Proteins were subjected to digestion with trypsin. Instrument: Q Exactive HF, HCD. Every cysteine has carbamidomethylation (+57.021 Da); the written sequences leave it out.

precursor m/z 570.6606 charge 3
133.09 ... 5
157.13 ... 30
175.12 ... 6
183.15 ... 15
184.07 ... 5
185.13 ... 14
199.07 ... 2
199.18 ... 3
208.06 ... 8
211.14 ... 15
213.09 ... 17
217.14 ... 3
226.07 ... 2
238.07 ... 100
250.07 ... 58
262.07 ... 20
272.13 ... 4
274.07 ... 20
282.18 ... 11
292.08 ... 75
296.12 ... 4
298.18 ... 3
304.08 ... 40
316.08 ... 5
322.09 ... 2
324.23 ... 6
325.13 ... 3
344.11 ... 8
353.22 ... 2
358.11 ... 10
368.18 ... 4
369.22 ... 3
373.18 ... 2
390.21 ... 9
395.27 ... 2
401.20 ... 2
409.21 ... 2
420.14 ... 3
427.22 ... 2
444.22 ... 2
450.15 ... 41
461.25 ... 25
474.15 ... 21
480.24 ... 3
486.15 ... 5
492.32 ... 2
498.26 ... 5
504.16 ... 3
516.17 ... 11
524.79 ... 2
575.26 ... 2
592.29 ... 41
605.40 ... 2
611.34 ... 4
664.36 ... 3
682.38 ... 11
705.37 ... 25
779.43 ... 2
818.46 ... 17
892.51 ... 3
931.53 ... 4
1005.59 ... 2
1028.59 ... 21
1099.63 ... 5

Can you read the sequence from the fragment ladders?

The precursor's neutral mass is 1708.960 Da, given m/z 570.6606 and charge 3+.

The y-ion series, read from the C-terminus, with a start of 19.018 (water plus a proton):
y1 175.12: +156.10 = R
y3 390.21: +215.09 = a gap consistent with N + T, or Q + S
y4 461.25: +71.04 = A
y5 592.29: +131.04 = M
y6 705.37: +113.08 = L/I
y7 818.46: +113.09 = L/I
y8 931.53: +113.07 = L/I
y9 1028.59: +97.06 = P
y10 1099.63: +71.04 = A
What is left from the last y ion to MH+: 610.34 = unidentified residues

b series, N-terminal residue first, counted from a proton (1.007):
b2 185.13: +184.12 = a gap consistent with A + L/I
b4 401.20: +216.07 = a gap consistent with D + T, or E + S
b5 498.26: +97.06 = P
b6 611.34: +113.08 = L/I
b7 682.38: +71.04 = A
b8 779.43: +97.05 = P
b9 892.51: +113.08 = L/I
b10 1005.59: +113.08 = L/I

Putting the steps together: [184.12][216.07]PLAPLLLMA[215.09]R. This is not a full sequence. L is written for L/I.

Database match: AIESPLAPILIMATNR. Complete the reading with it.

AI accounts for the 184.12 gap (calc. 184.121).
ES accounts for the 216.07 gap (calc. 216.075).
TN accounts for the 215.09 gap (calc. 215.091).
Its calculated mass is 1708.955 Da, and the precursor gives 1708.960.

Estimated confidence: 99%
Labelled peaks: 175.12 (y1), 390.21 (y3), 461.25 (y4), 592.29 (y5), 705.37 (y6), 818.46 (y7), 931.53 (y8), 1028.59 (y9), 1099.63 (y10), 185.13 (b2), 401.20 (b4), 498.26 (b5), 611.34 (b6), 682.38 (b7), 779.43 (b8), 892.51 (b9), 1005.59 (b10), 272.13 (y2-NH3), 373.18 (y3-NH3), 444.22 (y4-NH3), 575.26 (y5-NH3), 480.24 (b5-H2O), 664.36 (b7-H2O), 157.13 (a2), 282.18 (PLA internal), 298.18 (SPL internal), 324.23 (PIL internal), 369.22 (SPLA internal), 395.27 (LAPI internal), 427.22 (IESP internal), 492.32 (PLAPI internal), 605.40 (PLAPIL internal)